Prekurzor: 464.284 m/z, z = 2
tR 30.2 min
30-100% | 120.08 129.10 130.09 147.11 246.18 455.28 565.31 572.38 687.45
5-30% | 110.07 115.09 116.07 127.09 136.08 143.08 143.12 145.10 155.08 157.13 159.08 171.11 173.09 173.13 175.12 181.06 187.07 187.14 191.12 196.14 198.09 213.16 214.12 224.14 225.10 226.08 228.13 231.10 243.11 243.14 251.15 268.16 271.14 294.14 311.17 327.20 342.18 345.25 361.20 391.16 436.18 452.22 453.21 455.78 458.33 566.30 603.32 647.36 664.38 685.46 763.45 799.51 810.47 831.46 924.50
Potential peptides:
#1 QNINIVVK 99%
PTMs: none
Chemical formula: C41H74N12O12
Calculated mass: 926.5549 Da
Matched intensity: 53%
Protein match: Intermembrane lipid transfer protein VPS13C (Vps13c, Q8BX70)
Species: Mus musculus
Residues whose order the peaks leave open: none
Ion assignments: 129.10 -> y1-H2O | 130.09 -> y1-NH3 | 147.11 -> y1 | 213.16 -> int(IV) | 225.10 -> b2-H2O | 226.08 -> b2-NH3 | 228.13 -> int(NI) | 243.11 -> b2 | 246.18 -> y2 | 327.20 -> int(NIV) | 342.18 -> int(NIN) | 345.25 -> y3 | 452.22 -> b4-H2O | 453.21 -> b4-NH3 | 455.28 -> p-H2O++ | 455.78 -> p-NH3++ | 458.33 -> y4 | 565.31 -> b5-H2O | 566.30 -> b5-NH3 | 572.38 -> y5 | 664.38 -> b6-H2O | 685.46 -> y6 | 763.45 -> b7-H2O | 799.51 -> y7

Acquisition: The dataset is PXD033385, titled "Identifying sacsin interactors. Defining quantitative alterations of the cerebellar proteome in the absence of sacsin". The study's record names Homo sapiens and Mus musculus. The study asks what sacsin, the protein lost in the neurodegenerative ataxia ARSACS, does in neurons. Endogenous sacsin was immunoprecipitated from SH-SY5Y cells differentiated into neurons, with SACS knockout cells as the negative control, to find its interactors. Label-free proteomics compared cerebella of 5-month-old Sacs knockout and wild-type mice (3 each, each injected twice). Conditions of this sample: strain: C57BL/6; material: cerebellum; genotype: Sacs knockout; extract: whole tissue lysate (8 M urea); method: Orbitrap Exploris 480. Cleavage enzyme: trypsin. Which fragmentation method? HCD.